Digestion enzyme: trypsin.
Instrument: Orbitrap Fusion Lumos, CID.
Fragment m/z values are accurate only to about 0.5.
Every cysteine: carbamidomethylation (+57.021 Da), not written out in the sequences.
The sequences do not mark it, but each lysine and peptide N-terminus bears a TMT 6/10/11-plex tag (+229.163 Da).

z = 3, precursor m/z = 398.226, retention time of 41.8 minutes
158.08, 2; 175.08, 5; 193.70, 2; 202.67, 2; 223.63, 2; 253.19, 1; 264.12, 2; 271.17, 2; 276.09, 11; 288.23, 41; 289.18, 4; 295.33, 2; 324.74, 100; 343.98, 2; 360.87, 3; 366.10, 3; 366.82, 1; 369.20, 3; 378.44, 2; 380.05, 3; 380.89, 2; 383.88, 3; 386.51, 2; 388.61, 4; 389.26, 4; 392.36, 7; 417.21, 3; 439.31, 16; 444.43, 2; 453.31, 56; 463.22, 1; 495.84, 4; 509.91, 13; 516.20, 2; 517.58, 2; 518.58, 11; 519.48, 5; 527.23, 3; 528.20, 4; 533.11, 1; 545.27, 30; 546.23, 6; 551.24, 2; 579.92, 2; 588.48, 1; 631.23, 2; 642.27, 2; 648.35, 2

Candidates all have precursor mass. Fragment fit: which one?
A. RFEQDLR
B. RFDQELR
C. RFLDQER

The answer is B, RFDQELR. Matches (b and y ions) = 7 for A, 12 for B and 6 for C.

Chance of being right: 99%
Fragment ions: y1 = 175.08; y2 = 288.23; b3++ = 324.74; y3 = 417.21; b5++ = 453.31; b6++ = 509.91; y4 = 545.27; y4 13C = 546.23